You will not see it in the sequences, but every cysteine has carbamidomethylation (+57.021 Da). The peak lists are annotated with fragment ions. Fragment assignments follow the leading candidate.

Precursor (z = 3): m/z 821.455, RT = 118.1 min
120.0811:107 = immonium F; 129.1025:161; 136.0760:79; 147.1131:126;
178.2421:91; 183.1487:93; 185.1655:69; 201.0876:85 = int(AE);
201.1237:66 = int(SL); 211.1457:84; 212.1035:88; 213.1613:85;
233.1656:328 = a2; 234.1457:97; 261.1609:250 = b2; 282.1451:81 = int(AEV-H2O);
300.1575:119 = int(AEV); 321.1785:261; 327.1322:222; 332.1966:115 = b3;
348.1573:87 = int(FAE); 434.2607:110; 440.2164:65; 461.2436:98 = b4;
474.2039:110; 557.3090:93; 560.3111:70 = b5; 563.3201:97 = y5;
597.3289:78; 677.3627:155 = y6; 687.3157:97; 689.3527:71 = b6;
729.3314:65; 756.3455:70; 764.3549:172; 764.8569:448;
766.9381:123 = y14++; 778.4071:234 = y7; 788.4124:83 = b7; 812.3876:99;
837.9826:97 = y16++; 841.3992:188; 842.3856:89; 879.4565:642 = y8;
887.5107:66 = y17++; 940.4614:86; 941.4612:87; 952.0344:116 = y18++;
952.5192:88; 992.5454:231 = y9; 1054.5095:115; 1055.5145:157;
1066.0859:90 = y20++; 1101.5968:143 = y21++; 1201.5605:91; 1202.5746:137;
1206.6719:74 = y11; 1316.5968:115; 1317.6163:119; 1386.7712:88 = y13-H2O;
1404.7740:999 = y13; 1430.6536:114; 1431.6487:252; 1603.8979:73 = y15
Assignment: LFAEVEVAAKPTTLITTNTSSLR, 99%
PTMs: none | Chemical formula: C109H184N28O36 | Share of listed intensity explained: 52% | Bond coverage: 15 of 22 | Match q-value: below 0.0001 | Protein: Probable 3-hydroxyacyl-CoA dehydrogenase B0272.3 (B0272.3, P41938) | Measured neutral mass: 2461.343 Da | Order not fixed by the main ion series: L1-F2, P11-T12, T13-L14, T19-R23
Probably co-isolated: LPNDFNVDEYISSK, charge 2, m/z 820.89; its peaks: y1 at 147.1131, b2 at 211.1457, y2 at 234.1457, y3 at 321.1785, y4 at 434.2607, b4 at 440.2164, y5 at 597.3289, y7 at 841.3992, y8 at 940.4614, y9 at 1054.5095, y11 at 1316.5968, y12 at 1430.6536

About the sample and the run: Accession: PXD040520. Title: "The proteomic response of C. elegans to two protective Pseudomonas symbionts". Organism(s): Caenorhabditis elegans. The study asks how two protective Pseudomonas isolates from the natural C. elegans microbiota change the host proteome. Wild-type worms were raised on peptone-free medium plates with lawns of P. lurida MYb11, P. fluorescens MYb115 or the control E. coli OP50, and were harvested as young adults, with four biological replicates per diet. Sample conditions: material: whole body; genotype: wild type; treatment: Escherichia coli OP50 (control); time: 12 h post L4 (young adult); medium: peptone-free medium plates. Protease: trypsin. Run on Orbitrap Fusion Lumos, fragmented with HCD.